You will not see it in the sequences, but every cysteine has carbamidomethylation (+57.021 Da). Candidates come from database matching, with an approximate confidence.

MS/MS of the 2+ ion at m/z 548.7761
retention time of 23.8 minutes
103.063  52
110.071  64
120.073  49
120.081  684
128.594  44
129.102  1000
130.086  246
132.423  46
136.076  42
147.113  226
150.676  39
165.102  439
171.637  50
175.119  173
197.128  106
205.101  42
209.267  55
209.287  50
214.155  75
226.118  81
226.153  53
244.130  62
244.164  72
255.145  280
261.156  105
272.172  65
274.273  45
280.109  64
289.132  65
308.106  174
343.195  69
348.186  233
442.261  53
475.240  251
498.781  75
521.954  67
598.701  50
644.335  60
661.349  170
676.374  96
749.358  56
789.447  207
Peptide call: FCKDVVSNK
Confidence in the match: 99%
Mods: only the fixed ones
Calculated mass: 1095.5383 Da
Precursor error: -0.6 ppm
Explained intensity: 61%
Measured neutral mass: 1095.538 Da
Peak labels: 147.113 -> y1, 261.156 -> y2, 348.186 -> y3, 661.349 -> y6, 789.447 -> y7, 475.240 -> y8++, 308.106 -> b2, 749.358 -> b6, 129.102 -> y1-H2O, 130.086 -> y1-NH3, 244.130 -> y2-NH3, 280.109 -> a2, 289.132 -> internal CK, 343.195 -> internal KDV, 120.081 -> imm F

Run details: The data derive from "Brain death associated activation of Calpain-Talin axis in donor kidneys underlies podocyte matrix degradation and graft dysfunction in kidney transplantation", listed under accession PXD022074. The analysed material came from Homo sapiens. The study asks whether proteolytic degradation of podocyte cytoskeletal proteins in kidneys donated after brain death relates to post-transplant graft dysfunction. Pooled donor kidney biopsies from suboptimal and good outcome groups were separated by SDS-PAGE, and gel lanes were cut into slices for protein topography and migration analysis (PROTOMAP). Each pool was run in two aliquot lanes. Recorded for this sample: run type: fraction series; material: kidney cortex biopsy, pooled; fraction: gel slice 12. The digest was prepared with trypsin. Mass spectrometer: Q Exactive HF.